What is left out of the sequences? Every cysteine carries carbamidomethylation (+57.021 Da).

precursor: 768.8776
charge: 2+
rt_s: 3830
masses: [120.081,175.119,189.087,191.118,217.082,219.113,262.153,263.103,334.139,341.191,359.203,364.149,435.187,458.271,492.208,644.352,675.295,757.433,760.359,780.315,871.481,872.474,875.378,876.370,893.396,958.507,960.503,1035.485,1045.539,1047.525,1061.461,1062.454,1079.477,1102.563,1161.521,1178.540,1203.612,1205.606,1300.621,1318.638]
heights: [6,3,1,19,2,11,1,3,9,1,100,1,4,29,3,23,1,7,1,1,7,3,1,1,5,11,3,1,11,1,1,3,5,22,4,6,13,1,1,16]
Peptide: AFDTGSSNLWVPSR (prob. 0.99)
Modified residues: none
Molecular formula: C68H101N19O22
Calculated mass: 1535.7369 Da
Mass error: +2.5 ppm
Bond coverage: 12 of 13
From protein: Napsin-A (NAPSA, O96009)
Measured neutral mass: 1535.741 Da
Peak labels: y1 (175.12), y2 (262.15), y3 (359.20), y4 (458.27), y5 (644.35), y6 (757.43), y7 (871.48), y8 (958.51), y9 (1045.54), y10 (1102.56), y11 (1203.61), y12 (1318.64), b2 (219.11), b3 (334.14), b4 (435.19), b5 (492.21), b8 (780.32), b9 (893.40), b10 (1079.48), b11 (1178.54), y3-18 (341.19), y12-18 (1300.62), b9-17 (876.37), b10-18 (1061.46), b10-17 (1062.45), b11-17 (1161.52), a2 (191.12), p-17^2+ (760.36), internal DT-28 (189.09), internal DT (217.08), internal FD (263.10), internal FDT (364.15), imm(F) (120.08)

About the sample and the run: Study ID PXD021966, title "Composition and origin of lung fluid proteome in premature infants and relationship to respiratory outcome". Taxonomy: Homo sapiens. The sample: material: tracheal aspirate; clinical group: intubated premature infant with lung injury. Protease used: trypsin. Precursors were fragmented using HCD; instrument: Q Exactive.